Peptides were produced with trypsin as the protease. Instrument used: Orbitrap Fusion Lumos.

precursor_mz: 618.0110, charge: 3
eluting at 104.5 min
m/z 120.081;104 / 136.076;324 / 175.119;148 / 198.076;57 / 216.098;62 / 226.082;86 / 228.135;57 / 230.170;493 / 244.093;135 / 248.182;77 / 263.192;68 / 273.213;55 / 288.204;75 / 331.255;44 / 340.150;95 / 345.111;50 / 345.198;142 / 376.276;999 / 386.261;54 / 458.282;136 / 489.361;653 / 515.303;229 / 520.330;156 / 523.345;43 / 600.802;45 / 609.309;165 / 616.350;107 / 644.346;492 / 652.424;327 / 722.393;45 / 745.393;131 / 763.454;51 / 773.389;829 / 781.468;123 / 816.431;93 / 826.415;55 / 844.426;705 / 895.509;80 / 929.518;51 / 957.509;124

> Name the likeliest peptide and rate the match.
(+229.16)-DLGEEALNEYLK(+229.16) [confident, 99%]

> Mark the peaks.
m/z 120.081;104 none / 136.076;324 imm Y / 175.119;148 none / 198.076;57 none / 216.098;62 internal NE-CO / 226.082;86 internal NE-H2O / 228.135;57 internal LN / 230.170;493 cleaved tag / 244.093;135 internal NE / 248.182;77 none / 263.192;68 none / 273.213;55 none / 288.204;75 none / 331.255;44 none / 340.150;95 none / 345.111;50 none / 345.198;142 b1 / 376.276;999 y1 / 386.261;54 none / 458.282;136 b2 / 489.361;653 y2 / 515.303;229 b3 / 520.330;156 none / 523.345;43 none / 600.802;45 none / 609.309;165 none / 616.350;107 a4 / 644.346;492 b4 / 652.424;327 y3 / 722.393;45 none / 745.393;131 a5 / 763.454;51 y4-H2O / 773.389;829 b5 / 781.468;123 y4 / 816.431;93 a6 / 826.415;55 b6-H2O / 844.426;705 b6 / 895.509;80 y5 / 929.518;51 a7 / 957.509;124 b7

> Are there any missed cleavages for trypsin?
Zero.

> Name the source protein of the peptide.
Mitochondrial 10-formyltetrahydrofolate dehydrogenase (Aldh1l2, Q8K009), residues 904 to 915.

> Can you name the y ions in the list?
y1, y2, y3, y4 and y5.

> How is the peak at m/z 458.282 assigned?
m/z 458.282 corresponds to b2, i.e. the first 2 residues (DL), charge 1+.